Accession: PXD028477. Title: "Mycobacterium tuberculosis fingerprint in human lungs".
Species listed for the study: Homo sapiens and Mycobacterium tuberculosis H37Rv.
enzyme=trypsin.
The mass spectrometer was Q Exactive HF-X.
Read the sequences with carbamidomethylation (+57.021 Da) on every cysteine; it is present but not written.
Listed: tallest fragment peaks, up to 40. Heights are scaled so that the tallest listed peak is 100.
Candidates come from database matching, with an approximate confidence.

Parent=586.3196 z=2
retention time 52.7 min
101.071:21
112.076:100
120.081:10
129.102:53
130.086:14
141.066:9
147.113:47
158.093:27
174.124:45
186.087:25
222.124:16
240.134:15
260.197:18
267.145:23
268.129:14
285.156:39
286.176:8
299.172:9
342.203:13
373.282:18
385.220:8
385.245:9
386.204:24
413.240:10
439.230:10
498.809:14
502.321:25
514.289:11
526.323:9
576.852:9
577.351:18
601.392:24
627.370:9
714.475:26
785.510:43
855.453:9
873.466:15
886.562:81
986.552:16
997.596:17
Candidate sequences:
1. NALEDLLQQK	90%
Chemical formula: C50H86N14O18
Monoisotopic mass: 1170.6245 Da
Precursor mass error: +0.2 ppm
Matched intensity: 31%
Cleavages seen: 3 of 9
Order not fixed by the main ion series: N1-A2, E4-Q9
Annotated peaks: 147.11 (y1), 873.47 (y7), 986.55 (y8), 186.09 (b2), 299.17 (b3), 129.10 (y1-H2O), 130.09 (y1-NH3), 385.22 (y3-H2O), 386.20 (y3-NH3), 855.45 (y7-H2O), 158.09 (a2), 342.20 (internal DLL), 101.07 (immonium Q)